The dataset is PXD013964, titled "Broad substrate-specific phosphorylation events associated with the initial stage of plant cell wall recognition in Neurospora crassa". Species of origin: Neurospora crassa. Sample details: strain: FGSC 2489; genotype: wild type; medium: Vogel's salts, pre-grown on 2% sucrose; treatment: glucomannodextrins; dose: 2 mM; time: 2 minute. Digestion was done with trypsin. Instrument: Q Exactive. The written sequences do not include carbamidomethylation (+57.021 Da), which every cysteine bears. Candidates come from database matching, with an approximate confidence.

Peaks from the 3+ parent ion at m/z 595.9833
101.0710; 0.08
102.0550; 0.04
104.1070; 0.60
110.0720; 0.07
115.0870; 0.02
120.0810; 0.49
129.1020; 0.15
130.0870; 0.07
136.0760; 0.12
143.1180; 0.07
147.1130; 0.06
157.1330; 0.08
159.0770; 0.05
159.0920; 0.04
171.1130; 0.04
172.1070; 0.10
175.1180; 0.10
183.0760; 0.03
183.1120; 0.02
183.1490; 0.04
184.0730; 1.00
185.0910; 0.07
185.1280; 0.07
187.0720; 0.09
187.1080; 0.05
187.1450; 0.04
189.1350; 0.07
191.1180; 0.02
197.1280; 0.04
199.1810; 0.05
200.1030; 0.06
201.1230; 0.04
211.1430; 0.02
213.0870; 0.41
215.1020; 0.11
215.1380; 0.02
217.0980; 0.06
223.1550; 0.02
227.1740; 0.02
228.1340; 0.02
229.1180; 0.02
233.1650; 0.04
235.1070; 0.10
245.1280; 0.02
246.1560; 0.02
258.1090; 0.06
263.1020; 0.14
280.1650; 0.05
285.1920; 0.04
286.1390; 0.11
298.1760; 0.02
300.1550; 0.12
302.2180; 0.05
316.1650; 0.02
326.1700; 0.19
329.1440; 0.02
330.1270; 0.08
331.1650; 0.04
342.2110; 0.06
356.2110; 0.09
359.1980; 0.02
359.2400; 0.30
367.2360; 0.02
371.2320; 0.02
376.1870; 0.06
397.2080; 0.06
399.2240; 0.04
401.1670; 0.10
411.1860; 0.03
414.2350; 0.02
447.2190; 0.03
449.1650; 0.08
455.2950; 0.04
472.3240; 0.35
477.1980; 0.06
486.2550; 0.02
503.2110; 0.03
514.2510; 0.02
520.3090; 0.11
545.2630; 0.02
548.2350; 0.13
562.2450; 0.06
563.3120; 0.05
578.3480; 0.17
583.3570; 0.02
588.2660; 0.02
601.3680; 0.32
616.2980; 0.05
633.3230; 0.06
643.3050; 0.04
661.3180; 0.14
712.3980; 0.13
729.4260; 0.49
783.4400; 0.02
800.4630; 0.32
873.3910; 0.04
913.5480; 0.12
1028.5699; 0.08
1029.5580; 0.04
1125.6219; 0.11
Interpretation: FDVDALPDLAQELGIR(me) [0.90]
PTMs: methylation on R16
Elemental formula: C80H128N20O26
Mass error: -1.6 ppm
Bond coverage: 13 of 15
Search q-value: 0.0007
Protein match: Thioredoxin II (NCU06556, F5HBN4)
Measured neutral mass: 1784.928 Da
Peak annotations: 101.0710: imm Q, 102.0550: imm E, 120.0810: imm F, 143.1180: LG-28 internal, 157.1330: AL-28 internal, 159.0770: DA-28 internal, 171.1130: LG internal, 172.1070: y1-17, 183.1490: LP-28 internal, 185.0910: PD-28 internal, 185.1280: AL internal, 187.0720: DA internal, 187.1080: DV-28 internal, 189.1350: y1, 200.1030: AQ internal, 201.1230: DL-28 internal, 211.1430: LP internal, 213.0870: PD internal, 215.1020: DV internal, 229.1180: DL internal, 235.1070: a2, 258.1090: QE internal, 263.1020: b2, 285.1920: y2-17, 286.1390: VDA internal, 300.1550: DAL internal, 302.2180: y2, 326.1700: LPD internal, 329.1440: AQE internal, 330.1270: DVD internal, 342.2110: y3-17, 356.2110: y6-18^2, 359.2400: y3, 397.2080: DALP internal, 399.2240: VDAL internal, 401.1670: DVDA internal, 455.2950: y4-17, 472.3240: y4, 477.1980: b4, 548.2350: b5, 563.3120: y10^2, 583.3570: y5-18, 601.3680: y5, 633.3230: a6, 643.3050: b6-18, 661.3180: b6, 712.3980: y6-17, 729.4260: y6, 783.4400: y7-17, 800.4630: y7, 873.3910: b8, 913.5480: y8, 1028.5699: y9, 1125.6219: y10